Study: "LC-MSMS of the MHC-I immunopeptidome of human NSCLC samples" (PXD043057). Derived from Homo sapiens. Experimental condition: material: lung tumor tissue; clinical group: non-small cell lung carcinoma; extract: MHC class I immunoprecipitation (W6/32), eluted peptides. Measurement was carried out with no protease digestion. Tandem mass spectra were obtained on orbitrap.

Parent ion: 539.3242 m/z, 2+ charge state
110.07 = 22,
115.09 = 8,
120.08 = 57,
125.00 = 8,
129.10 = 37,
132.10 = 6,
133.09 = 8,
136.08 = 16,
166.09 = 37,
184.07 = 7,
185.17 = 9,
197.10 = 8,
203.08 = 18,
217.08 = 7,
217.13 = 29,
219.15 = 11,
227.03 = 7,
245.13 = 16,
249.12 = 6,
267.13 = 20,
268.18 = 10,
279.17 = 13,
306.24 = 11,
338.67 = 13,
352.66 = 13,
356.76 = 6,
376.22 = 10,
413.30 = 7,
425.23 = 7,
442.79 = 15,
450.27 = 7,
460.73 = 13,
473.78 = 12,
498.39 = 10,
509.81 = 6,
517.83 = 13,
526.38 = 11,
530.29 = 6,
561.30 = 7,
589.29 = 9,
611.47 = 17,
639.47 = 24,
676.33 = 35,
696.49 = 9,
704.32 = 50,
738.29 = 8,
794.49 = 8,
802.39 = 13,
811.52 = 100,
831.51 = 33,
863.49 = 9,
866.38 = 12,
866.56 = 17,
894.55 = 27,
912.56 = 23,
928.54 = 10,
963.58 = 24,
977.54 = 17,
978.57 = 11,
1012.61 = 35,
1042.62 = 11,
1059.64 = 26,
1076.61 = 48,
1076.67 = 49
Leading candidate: KRKIIGDTF - 0.99
Modifications: none | Molecular formula: C49H84N14O13 | Calculated monoisotopic mass: 1076.6342 Da | Matched intensity: 32% | Taxon: Homo sapiens | Measured neutral mass: 1076.634 Da | Stretches of unproven order: K1-K3
Annotation:
110.07 = 22 = unassigned,
115.09 = 8 = unassigned,
120.08 = 57 = immonium F,
125.00 = 8 = unassigned,
129.10 = 37 = unassigned,
132.10 = 6 = unassigned,
133.09 = 8 = unassigned,
136.08 = 16 = unassigned,
166.09 = 37 = y1,
184.07 = 7 = unassigned,
185.17 = 9 = unassigned,
197.10 = 8 = unassigned,
203.08 = 18 = unassigned,
217.08 = 7 = unassigned,
217.13 = 29 = unassigned,
219.15 = 11 = unassigned,
227.03 = 7 = unassigned,
245.13 = 16 = unassigned,
249.12 = 6 = y2-18,
267.13 = 20 = y2,
268.18 = 10 = b2-17,
279.17 = 13 = unassigned,
306.24 = 11 = unassigned,
338.67 = 13 = unassigned,
352.66 = 13 = unassigned,
356.76 = 6 = unassigned,
376.22 = 10 = unassigned,
413.30 = 7 = b3,
425.23 = 7 = unassigned,
442.79 = 15 = unassigned,
450.27 = 7 = unassigned,
460.73 = 13 = unassigned,
473.78 = 12 = unassigned,
498.39 = 10 = a4,
509.81 = 6 = unassigned,
517.83 = 13 = unassigned,
526.38 = 11 = b4,
530.29 = 6 = unassigned,
561.30 = 7 = unassigned,
589.29 = 9 = unassigned,
611.47 = 17 = a5,
639.47 = 24 = b5,
676.33 = 35 = unassigned,
696.49 = 9 = b6,
704.32 = 50 = unassigned,
738.29 = 8 = unassigned,
794.49 = 8 = b7-17,
802.39 = 13 = unassigned,
811.52 = 100 = b7,
831.51 = 33 = unassigned,
863.49 = 9 = unassigned,
866.38 = 12 = unassigned,
866.56 = 17 = unassigned,
894.55 = 27 = b8-18,
912.56 = 23 = b8,
928.54 = 10 = unassigned,
963.58 = 24 = unassigned,
977.54 = 17 = unassigned,
978.57 = 11 = unassigned,
1012.61 = 35 = unassigned,
1042.62 = 11 = unassigned,
1059.64 = 26 = unassigned,
1076.61 = 48 = unassigned,
1076.67 = 49 = unassigned